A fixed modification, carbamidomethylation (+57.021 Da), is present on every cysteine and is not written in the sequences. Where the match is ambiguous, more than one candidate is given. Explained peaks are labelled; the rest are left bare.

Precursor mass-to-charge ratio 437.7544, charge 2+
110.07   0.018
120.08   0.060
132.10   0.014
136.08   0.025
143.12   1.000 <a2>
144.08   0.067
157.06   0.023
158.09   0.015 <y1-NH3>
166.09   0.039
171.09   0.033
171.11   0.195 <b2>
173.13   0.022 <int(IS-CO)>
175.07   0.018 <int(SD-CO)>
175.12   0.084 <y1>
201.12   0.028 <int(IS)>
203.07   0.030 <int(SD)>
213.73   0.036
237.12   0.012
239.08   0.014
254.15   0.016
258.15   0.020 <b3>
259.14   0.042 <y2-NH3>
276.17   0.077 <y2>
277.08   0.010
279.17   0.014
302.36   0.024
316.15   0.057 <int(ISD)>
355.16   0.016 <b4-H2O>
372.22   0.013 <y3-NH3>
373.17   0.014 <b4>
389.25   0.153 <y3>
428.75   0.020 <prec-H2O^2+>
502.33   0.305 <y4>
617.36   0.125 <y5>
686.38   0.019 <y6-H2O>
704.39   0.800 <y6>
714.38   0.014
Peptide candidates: {"GISDLITR": 0.99}
Modifications: none; Calculated mass: 873.4920 Da; Explained intensity: 88%; Backbone bonds with an ion: 6 of 7; Protein: Cell division protein FtsZ (ftsZ, A0A2S6EV62); Location: 198-205; Taxon: Legionella pneumophila; Precursor neutral mass: 873.494 Da

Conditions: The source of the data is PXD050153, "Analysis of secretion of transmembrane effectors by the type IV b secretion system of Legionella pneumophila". The origin of the sample is Legionella pneumophila. Sucrose gradient membrane fractionation into 12 fractions, optional 8 M urea extraction, SDS-PAGE, in-gel trypsin/chymotrypsin digestion; Easy-nLC 1200 reversed phase 57 or 87 min gradient, Q Exactive HF data-dependent HCD. The proteins underwent trypsin digestion. The fragments were produced by HCD.